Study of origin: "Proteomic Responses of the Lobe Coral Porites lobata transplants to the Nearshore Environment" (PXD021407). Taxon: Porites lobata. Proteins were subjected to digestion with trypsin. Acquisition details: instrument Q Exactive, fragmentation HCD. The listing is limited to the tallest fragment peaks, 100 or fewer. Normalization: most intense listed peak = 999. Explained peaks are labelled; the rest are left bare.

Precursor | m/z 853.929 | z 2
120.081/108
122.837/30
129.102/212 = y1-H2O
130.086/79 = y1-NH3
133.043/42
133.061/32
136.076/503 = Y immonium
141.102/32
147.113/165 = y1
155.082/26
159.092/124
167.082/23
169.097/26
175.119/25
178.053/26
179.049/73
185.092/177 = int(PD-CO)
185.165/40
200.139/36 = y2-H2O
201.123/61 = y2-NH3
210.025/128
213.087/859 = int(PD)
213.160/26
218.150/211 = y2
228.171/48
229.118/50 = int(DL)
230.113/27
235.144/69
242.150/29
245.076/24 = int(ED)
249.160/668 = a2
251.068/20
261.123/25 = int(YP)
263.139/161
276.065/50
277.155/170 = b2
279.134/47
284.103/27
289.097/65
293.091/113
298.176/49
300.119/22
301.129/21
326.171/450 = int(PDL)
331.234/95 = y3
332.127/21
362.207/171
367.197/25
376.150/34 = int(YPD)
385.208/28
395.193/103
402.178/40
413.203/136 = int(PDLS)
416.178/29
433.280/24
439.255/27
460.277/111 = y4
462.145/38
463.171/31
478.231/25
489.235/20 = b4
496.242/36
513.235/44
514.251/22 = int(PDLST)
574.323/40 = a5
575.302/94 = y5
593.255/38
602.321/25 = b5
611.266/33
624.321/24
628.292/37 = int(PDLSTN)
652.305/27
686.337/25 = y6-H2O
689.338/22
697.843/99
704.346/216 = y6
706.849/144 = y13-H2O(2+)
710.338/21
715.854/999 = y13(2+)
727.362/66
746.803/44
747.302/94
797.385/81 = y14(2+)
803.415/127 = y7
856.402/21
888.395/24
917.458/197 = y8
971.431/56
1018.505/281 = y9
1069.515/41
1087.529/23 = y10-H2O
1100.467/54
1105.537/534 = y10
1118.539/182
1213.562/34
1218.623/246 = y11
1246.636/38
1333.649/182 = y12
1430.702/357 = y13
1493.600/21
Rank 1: LYPDLSTNVEDEIAK [0.99]
Formula: C75H119N17O28 | Calculated mass: 1705.8410 Da | Share of listed intensity explained: 71% | Cleavages seen: 14 of 14 | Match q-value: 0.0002 | Taxon: Porites lobata